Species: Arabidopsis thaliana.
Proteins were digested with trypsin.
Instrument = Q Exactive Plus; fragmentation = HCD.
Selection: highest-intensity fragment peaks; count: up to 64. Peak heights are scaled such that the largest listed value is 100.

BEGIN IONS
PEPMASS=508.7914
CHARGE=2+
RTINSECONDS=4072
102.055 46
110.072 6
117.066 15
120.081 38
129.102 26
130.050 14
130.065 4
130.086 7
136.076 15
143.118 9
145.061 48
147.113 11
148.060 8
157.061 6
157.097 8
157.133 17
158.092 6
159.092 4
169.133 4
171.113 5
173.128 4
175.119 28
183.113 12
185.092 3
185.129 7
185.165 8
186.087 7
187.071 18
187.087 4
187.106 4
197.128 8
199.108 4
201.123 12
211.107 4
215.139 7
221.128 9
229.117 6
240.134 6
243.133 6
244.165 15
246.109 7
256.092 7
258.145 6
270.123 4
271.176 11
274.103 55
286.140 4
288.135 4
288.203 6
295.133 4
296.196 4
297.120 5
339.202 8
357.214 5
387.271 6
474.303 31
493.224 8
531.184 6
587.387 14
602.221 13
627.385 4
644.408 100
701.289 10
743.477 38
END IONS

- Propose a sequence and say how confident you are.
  {"SGEVGLSVLR": "confident, 99%"}

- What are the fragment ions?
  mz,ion
102.055,imm E
117.066,a2
129.102,internal VG-CO
143.118,internal GL-CO
145.061,b2
157.097,internal VG
158.092,y1-NH3
171.113,internal GL
173.128,internal LS-CO
175.119,y1
183.113,internal LS-H2O
187.071,internal GE
187.106,internal SV
201.123,internal LS
211.107,internal EV-H2O
229.117,internal EV
240.134,internal GLS-H2O
246.109,a3
256.092,b3-H2O
258.145,internal GLS
271.176,y2-NH3
274.103,b3
286.140,internal GEV
288.203,y2
357.214,internal VGLS
387.271,y3
474.303,y4
587.387,y5
627.385,y6-NH3
644.408,y6
743.477,y7

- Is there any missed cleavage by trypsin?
  Count: 0.